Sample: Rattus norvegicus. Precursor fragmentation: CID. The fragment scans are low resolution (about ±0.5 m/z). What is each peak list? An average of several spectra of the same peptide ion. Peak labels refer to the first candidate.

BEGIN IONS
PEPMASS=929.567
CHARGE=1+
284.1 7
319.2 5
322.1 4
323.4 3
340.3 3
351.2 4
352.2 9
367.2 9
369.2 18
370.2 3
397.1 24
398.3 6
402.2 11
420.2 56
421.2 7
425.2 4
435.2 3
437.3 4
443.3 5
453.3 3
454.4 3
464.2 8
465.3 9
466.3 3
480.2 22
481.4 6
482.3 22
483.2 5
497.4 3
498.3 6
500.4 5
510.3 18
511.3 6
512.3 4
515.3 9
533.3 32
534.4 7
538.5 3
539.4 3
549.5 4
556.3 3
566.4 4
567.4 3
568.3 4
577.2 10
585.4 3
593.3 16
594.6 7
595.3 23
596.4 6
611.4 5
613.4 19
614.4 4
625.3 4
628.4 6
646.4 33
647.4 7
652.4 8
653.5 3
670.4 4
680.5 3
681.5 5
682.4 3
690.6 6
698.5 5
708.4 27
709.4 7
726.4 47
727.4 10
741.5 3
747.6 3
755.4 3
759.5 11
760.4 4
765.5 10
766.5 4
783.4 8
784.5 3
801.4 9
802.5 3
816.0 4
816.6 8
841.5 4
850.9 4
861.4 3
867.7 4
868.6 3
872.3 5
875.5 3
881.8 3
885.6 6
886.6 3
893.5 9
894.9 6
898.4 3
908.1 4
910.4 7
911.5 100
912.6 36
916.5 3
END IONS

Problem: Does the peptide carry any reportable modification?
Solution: Negative.

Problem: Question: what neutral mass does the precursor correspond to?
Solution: Mass (neutral) 928.560 Da, computed as (m/z − 1.00728) × 1.

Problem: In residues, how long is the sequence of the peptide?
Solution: 9 residues.

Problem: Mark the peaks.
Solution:
369.2: a4
402.2: y4-H2O
420.2: y4
421.2: y4 iso1
482.3: a5
510.3: b5
511.3: b5 iso1
515.3: y5-H2O
533.3: y5
534.4: y5 iso1
593.3: b6-H2O
646.4: y6
647.4: y6 iso1
708.4: b7-H2O
709.4: b7-H2O iso1
726.4: b7
727.4: b7 iso1
759.5: y7
760.4: y7 iso1
765.5: b8-H2O
766.5: b8-H2O iso1
816.6: y8
911.5: precursor-H2O

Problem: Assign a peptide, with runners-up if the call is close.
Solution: IGILITDGK
Chance of being right: 99%
Not ruled out: -

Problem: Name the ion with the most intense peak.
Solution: Assignment for m/z 911.5: precursor-H2O, i.e. the whole peptide after loss of water.

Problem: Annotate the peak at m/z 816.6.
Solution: You are looking at y8 at m/z 816.6, which corresponds to the last 8 residues (GILITDGK), charge 1+.